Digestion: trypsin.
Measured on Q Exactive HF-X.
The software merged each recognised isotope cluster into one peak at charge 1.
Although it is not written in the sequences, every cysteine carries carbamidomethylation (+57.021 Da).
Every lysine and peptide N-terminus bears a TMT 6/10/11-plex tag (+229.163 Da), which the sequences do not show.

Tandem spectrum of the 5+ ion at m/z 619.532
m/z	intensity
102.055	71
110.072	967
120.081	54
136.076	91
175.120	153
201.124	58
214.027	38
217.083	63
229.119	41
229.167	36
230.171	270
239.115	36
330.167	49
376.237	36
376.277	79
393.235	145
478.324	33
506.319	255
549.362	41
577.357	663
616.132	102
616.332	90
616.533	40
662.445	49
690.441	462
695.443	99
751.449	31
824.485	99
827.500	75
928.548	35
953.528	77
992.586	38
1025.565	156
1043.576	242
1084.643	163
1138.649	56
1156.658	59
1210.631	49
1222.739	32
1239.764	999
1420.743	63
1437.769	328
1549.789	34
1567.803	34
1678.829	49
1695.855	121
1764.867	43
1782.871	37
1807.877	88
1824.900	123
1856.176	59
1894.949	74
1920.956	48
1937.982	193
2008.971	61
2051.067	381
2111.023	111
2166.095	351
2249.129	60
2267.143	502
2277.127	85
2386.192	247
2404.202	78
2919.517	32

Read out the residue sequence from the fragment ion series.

Neutral precursor mass: 3092.624 Da, from m/z 619.532 at charge 5+.

y-ion series, C-terminus onward, starting at 19.018 (water plus a proton):
y1 175.120: +156.102 = R
y3 695.443: +520.323 = a gap, perhaps K(+229.16) + Y
y4 824.485: +129.042 = E
y5 953.528: +129.043 = E
y7 1210.631: +257.103 = a gap, perhaps A + W, or C(+57.02) + P, or E + Q
y9 1437.769: +227.138 = a gap, perhaps A + R, or L/I + N, or Q + V
y11 1695.855: +258.086 = possibly E + E
y12 1824.900: +129.045 = E
y13 1937.982: +113.082 = L/I
y14 2051.067: +113.085 = L/I
y15 2166.095: +115.028 = D
y16 2267.143: +101.048 = T
y17 2404.202: +137.059 = H
Step from the final y ion to the whole peptide (MH+): 689.43 = a gap (residues unknown)

b-ion series, N-terminus onward, starting at 1.007 (a proton):
b1 393.235: +392.228 = Y with the terminal +229.16
b2 506.319: +113.084 = L/I
b3 577.357: +71.038 = A
b4 690.441: +113.084 = L/I
b5 827.500: +137.059 = H
b6 928.548: +101.048 = T
b7 1043.576: +115.028 = D
b8 1156.658: +113.082 = L/I
b? 2919.517: +1762.859 = a gap (residues unknown)
Last b ion to whole peptide (MH+, less water): 156.10 = R

Combined: YLALHTDLLE[gap 258.086][gap 227.138][gap 257.103]EE[gap 520.323]R. These steps give only the mass of each gap. Mass does not tell L from I, so L stands for either.

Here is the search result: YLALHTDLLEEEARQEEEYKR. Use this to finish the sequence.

Gap 258.086 -> EE (258.085)
Gap 227.138 -> AR (227.138)
Gap 257.103 -> QE (257.101)
Gap 520.323 -> YK(+229.16) (520.321)
Whole peptide: calculated 3092.618 Da, measured 3092.624.

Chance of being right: 99%
Peak identities:
- 102.055: imm. E
- 110.072: imm. H
- 136.076: imm. Y
- 175.120: y1
- 201.124: int(DL-CO)
- 217.083: int(TD)
- 229.119: int(DL)
- 230.171: whole tag
- 239.115: int(HT)
- 330.167: int(TDL)
- 393.235: b1
- 478.324: a2
- 506.319: b2
- 549.362: a3
- 577.357: b3
- 616.132: prec-NH3(5+)
- 616.332: prec-NH3(5+) M+1
- 616.533: prec-NH3(5+) M+2
- 662.445: a4
- 690.441: b4
- 695.443: y3
- 824.485: y4
- 827.500: b5
- 928.548: b6
- 953.528: y5
- 1025.565: b7-H2O
- 1043.576: b7
- 1138.649: b8-H2O
- 1156.658: b8
- 1210.631: y7
- 1420.743: y9-NH3
- 1437.769: y9
- 1549.789: y10-NH3
- 1678.829: y11-NH3
- 1695.855: y11
- 1807.877: y12-NH3
- 1824.900: y12
- 1920.956: y13-NH3
- 1937.982: y13
- 2051.067: y14
- 2166.095: y15
- 2249.129: y16-H2O
- 2267.143: y16
- 2386.192: y17-H2O
- 2404.202: y17
- 2919.517: b20